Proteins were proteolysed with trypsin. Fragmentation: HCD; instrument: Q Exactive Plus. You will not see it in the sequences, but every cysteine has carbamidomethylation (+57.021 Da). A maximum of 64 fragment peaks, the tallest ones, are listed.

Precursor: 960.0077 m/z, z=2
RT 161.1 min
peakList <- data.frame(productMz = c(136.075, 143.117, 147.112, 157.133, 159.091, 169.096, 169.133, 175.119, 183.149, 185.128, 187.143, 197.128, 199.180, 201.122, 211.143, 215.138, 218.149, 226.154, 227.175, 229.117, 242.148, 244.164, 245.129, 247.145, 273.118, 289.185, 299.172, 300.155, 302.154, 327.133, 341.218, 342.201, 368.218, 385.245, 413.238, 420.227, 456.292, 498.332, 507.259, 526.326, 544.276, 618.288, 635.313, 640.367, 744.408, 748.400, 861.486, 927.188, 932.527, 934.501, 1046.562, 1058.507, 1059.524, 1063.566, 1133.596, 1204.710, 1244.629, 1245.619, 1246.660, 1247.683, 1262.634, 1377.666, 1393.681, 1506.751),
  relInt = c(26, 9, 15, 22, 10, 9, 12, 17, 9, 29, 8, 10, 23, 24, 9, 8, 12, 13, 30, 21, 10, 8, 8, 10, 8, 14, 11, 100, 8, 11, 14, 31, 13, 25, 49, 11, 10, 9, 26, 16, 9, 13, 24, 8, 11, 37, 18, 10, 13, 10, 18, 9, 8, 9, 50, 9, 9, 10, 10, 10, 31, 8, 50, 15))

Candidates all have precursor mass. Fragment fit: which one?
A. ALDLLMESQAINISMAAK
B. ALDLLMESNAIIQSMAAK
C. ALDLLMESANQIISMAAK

B.

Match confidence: 0.99
Fragment ions: [(147.112, "y1+"), (157.133, "a2+"), (185.128, "b2+"), (199.180, "internal LL-CO"), (201.122, "y2-NH3+"), (218.149, "y2+"), (227.175, "internal LL"), (229.117, "internal LD"), (242.148, "internal IQ"), (245.129, "internal LM"), (273.118, "internal SNA"), (289.185, "y3+"), (299.172, "internal NAI"), (300.155, "b3+"), (342.201, "internal LDL"), (385.245, "a4+"), (413.238, "b4+"), (420.227, "y4+"), (507.259, "y5+"), (526.326, "b5+"), (618.288, "y6-NH3+"), (635.313, "y6+"), (748.400, "y7+"), (861.486, "y8+"), (932.527, "y9+"), (1046.562, "y10+"), (1058.507, "b10+"), (1133.596, "y11+"), (1244.629, "y12-H2O+"), (1245.619, "y12-NH3+"), (1262.634, "y12+"), (1393.681, "y13+"), (1506.751, "y14+")]